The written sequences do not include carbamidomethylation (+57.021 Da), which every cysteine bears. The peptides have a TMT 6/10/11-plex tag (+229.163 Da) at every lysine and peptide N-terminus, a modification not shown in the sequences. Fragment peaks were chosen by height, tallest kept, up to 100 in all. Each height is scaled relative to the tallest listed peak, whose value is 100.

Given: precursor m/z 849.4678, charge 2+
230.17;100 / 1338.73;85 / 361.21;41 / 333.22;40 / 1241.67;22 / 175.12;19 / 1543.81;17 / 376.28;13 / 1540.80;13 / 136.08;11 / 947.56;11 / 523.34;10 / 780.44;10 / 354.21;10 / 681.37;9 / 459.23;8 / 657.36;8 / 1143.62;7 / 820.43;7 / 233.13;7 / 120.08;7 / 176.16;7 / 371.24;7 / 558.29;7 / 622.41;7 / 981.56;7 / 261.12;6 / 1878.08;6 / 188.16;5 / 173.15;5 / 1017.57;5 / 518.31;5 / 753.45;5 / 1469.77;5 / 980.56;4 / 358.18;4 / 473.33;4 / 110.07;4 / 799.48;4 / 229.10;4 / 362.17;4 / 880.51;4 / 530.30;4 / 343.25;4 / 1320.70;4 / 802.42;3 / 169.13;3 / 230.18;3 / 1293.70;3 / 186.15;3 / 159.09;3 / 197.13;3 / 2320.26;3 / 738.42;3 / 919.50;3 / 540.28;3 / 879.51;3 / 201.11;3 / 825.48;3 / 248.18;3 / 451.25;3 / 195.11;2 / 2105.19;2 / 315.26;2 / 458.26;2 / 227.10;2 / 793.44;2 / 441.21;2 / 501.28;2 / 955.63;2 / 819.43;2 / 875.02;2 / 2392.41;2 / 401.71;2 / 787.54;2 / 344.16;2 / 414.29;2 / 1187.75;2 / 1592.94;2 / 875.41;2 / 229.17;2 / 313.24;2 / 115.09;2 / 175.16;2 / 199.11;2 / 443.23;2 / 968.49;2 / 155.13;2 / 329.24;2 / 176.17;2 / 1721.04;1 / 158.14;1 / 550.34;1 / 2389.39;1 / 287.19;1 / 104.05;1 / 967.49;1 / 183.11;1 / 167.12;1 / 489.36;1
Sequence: MPPYTVVYFPVR
ID confidence: 0.99
Lower-ranked matches: nothing close
PTMs: only the fixed ones
Elemental formula: C80[13C]4H125N16[15N]O18S
Calculated monoisotopic mass: 1696.9214 Da
Precursor error: -0.2 ppm
Bonds covered: 10 of 11
Protein: Glutathione S-transferase P (GSTP1, P09211)
Location: 1-12
Precursor neutral mass: 1696.921 Da
Interpreted peaks: 104.05 (immonium M), 120.08 (immonium F), 136.08 (immonium Y), 175.12 (y1+), 230.17 (whole tag), 333.22 (a1+), 344.16 (int(PYT-H2O)), 354.21 (y3-NH3+), 358.18 (int(PPY)), 361.21 (b1+), 362.17 (int(PYT)), 371.24 (y3+), 458.26 (b2+), 459.23 (int(PPYT)), 501.28 (y4-NH3+), 518.31 (y4+), 558.29 (int(PPYTV)), 657.36 (int(PPYTVV)), 681.37 (y5+), 780.44 (y6+), 819.43 (b5+), 879.51 (y7+), 980.56 (y8+), 1017.57 (b7+), 1143.62 (y9+), 1320.70 (y11-NH3+)

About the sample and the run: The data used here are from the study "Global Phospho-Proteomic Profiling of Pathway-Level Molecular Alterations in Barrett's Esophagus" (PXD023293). The analysed material came from Homo sapiens. The sample: material: esophageal biopsy; multiplexed: Barrett's esophagus, paired adjacent normal and non-Barrett's control biopsies. Digestion: trypsin. Instrument of acquisition: Q Exactive HF-X. The peak lists were processed by MaxQuant, which moves fragments of known charge to their 1+ m/z.